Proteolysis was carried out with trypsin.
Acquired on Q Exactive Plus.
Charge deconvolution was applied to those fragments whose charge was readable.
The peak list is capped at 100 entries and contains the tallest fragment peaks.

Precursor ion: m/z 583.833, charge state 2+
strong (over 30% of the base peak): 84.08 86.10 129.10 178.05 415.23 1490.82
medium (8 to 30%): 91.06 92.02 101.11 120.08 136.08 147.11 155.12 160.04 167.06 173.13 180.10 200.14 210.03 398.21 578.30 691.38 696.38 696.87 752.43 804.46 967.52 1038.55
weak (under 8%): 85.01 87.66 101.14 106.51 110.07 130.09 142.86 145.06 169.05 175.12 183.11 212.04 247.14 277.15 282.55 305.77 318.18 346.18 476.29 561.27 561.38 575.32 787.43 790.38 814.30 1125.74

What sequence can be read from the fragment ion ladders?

Neutral mass 1165.651 Da (precursor m/z 583.833, 2+).

y ions, from the C-terminus, starting at water plus a proton (19.018):
y1 147.11: +128.09 = K
y3 318.18: +171.07 = possibly G + N
y4 415.23: +97.05 = P
y5 578.30: +163.07 = Y
y6 691.38: +113.08 = L/I
y7 804.46: +113.08 = L/I
y8 967.52: +163.06 = Y
y9 1038.55: +71.03 = A
Gap from the last y ion to MH+: 128.11 = K

b series, read from the N-terminus, beginning at a proton (1.007):
b2 200.14: +199.13 = possibly A + K
b4 476.29: +276.15 = possibly L/I + Y
b6 752.43: +276.14 = possibly L/I + Y

Result: KAYLLYP[gap 171.07]K, incomplete where a mass is shown. Any L could be I.

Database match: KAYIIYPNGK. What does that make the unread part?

171.07: NG, 171.064 by calculation
The whole peptide comes to 1165.650 Da, against 1165.651 measured.

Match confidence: almost certain, 99%
Identified fragments:
ion	m/z
y1	147.11
y3	318.18
y4	415.23
y5	578.30
y6	691.38
y7	804.46
y8	967.52
y9	1038.55
b2	200.14
b4	476.29
b6	752.43
y1-H2O	129.10
y1-NH3	130.09
y4-NH3	398.21
y7-NH3	787.43
b2-NH3	183.11
b3-NH3	346.18
a1	101.11
parent-NH3 2+	575.32
internal YI	277.15
imm(K-NH3)	84.08
imm(L/I)	86.10
imm(Y)	136.08